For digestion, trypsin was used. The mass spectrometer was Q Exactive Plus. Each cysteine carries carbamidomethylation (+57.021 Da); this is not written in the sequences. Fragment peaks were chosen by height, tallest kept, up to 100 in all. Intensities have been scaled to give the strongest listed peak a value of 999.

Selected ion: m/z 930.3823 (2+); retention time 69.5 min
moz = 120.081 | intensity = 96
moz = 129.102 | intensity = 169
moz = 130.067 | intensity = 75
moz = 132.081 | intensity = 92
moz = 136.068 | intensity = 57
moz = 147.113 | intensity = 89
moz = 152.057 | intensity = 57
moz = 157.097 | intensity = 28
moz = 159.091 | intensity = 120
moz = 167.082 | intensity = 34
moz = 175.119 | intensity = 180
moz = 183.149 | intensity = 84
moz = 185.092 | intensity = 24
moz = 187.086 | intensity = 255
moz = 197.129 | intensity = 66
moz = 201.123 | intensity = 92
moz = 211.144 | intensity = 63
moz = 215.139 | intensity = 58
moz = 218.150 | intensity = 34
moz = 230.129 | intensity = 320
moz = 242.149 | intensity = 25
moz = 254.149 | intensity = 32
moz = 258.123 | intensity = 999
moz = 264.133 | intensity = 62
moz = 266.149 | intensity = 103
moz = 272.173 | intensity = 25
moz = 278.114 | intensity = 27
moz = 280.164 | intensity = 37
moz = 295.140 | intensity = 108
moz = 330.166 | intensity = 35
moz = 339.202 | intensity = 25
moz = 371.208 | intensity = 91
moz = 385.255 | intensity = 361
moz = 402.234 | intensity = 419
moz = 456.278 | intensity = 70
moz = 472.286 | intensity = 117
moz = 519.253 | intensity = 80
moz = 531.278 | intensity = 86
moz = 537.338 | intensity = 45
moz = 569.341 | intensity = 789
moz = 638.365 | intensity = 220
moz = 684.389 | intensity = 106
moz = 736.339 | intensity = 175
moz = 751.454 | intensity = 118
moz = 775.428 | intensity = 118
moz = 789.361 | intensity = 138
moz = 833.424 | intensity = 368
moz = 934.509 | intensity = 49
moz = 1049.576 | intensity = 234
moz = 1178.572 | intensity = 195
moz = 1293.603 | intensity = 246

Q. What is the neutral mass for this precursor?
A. First m/z − 1.00728, then × 2: 1858.750 Da.

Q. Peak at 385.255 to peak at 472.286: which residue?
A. Here the gap is 87.031, a match for serine (S) with its residue mass of 87.032.

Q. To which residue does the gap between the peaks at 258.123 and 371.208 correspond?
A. gap=113.085; residue=leucine or isoleucine (L/I); residue mass=113.084

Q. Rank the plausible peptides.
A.
#1 AWLDEDS[Phospho]NLS[Phospho]PSPLR - high, 99%

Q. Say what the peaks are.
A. 157.10 [int. PS-CO]; 159.09 [W immonium]; 167.08 [int. PS-H2O]; 175.12 [y1]; 183.15 [int. PL-CO]; 185.09 [int. PS]; 211.14 [int. PL]; 230.13 [a2]; 258.12 [b2]; 371.21 [b3]; 385.26 [y3]; 472.29 [y4]; 569.34 [y5]; 638.37 [y6-H3PO4]; 736.34 [y6]; 751.45 [y7-H3PO4]

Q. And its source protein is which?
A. INO80 complex subunit B (INO80B, Q9C086), residues 121 to 135.

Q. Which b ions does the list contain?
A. b2 and b3.

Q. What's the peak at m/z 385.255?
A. The signal at m/z 385.255 corresponds to y3, namely the last 3 residues (PLR), charge 1+.

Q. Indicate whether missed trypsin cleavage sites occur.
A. None were missed.